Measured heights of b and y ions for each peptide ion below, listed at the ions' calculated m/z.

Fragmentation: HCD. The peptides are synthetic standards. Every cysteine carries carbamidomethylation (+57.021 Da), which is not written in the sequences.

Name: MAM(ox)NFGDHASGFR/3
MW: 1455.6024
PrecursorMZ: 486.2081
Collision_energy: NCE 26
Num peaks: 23
175.119 42 y1
203.085 195 b2
322.187 7 y2
337.672 84 y6++
350.120 51 b3
379.209 38 y3
395.186 34 y7++
423.696 147 y8++
460.673 25 b8++
464.163 12 b4
466.241 130 y4
496.192 10 b9++
497.230 175 y9++
537.278 133 y5
554.252 420 y10++
611.232 13 b5
627.770 839 y11++
663.288 999 y12++
674.337 73 y6
789.364 23 y7
846.385 108 y8
993.454 39 y9
1107.497 42 y10

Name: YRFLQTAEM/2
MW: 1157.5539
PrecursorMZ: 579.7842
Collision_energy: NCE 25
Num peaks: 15
150.058 481 y1
279.101 163 y2
320.172 75 b2
350.138 66 y3
354.695 55 b5++
405.219 75 b6++
440.737 130 b7++
451.186 74 y4
467.240 43 b3
505.259 106 b8++
580.324 382 b4
708.383 439 b5
809.430 366 b6
880.468 999 b7
1009.510 799 b8

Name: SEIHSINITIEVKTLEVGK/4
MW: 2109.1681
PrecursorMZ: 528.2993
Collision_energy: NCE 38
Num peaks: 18
147.113 970 y1
204.134 974 y2
217.082 433 b2
303.203 659 y3
391.196 93 b7++
432.245 283 y4
437.274 97 y8++
467.225 318 b4
545.329 333 y5
554.257 500 b5
558.337 378 y10++
608.861 272 y11++
646.377 950 y6
667.341 269 b6
774.472 543 y7
781.384 999 b7
873.540 470 y8
1002.583 586 y9

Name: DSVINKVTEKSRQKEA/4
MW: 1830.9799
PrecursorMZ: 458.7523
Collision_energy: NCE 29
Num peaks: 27
203.066 203 b2
219.098 10 y2
240.133 11 y6+++
302.135 35 b3
329.182 7 b6++
347.193 9 y3
359.528 18 y9+++
392.551 19 y10+++
415.219 13 b4
423.743 71 y7++
429.240 13 b8++
435.249 127 y11+++
473.263 358 y12+++
488.265 66 y8++
510.958 999 y13+++
538.788 322 y9++
543.981 777 y14+++
572.992 176 y15+++
581.651 22 b15+++
588.323 244 y10++
631.352 17 y5
652.370 177 y11++
709.392 295 y12++
718.384 23 y6
765.934 79 y13++
846.479 16 y7
1076.569 10 y9

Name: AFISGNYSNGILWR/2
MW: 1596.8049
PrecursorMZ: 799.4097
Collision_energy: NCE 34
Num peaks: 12
175.119 585 y1
219.113 679 b2
361.198 148 y2
474.282 319 y3
644.388 201 y5
758.431 177 y6
845.463 470 y7
1008.526 281 y8
1122.569 204 y9
1179.591 429 y10
1266.623 999 y11
1379.707 139 y12

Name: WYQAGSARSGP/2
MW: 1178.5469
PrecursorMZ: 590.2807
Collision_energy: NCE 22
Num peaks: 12
116.071 858 y1
173.092 765 y2
350.150 584 b2
415.709 331 y9++
416.225 291 y4
478.208 500 b3
549.246 178 b4
574.294 175 y6
631.316 667 y7
702.353 924 y8
830.411 999 y9
1064.491 377 b10

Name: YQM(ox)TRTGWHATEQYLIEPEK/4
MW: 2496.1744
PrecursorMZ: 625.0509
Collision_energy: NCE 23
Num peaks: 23
147.113 15 y1
292.129 13 b2
308.171 13 y5++
364.713 16 y6++
373.208 55 y3
446.245 6 y7++
493.554 5 b12+++
502.251 43 y4
510.274 5 y8++
536.240 70 b13+++
590.595 19 b14+++
615.335 159 y5
625.319 999 y10++
628.290 11 b15+++
675.306 7 b11++
728.419 75 y6
736.025 28 y18+++
739.828 36 b12++
778.711 7 y19+++
803.857 141 b13++
885.389 155 b14++
891.482 28 y7
941.931 43 b15++

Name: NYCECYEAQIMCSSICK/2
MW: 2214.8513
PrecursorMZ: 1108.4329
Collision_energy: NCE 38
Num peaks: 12
278.114 240 b2
307.143 999 y2
420.228 97 y3
438.144 350 b3
507.260 223 y4
594.292 345 y5
754.322 396 y6
885.363 629 y7
998.447 98 y8
1126.505 65 y9
1197.542 209 y10
1326.585 84 y11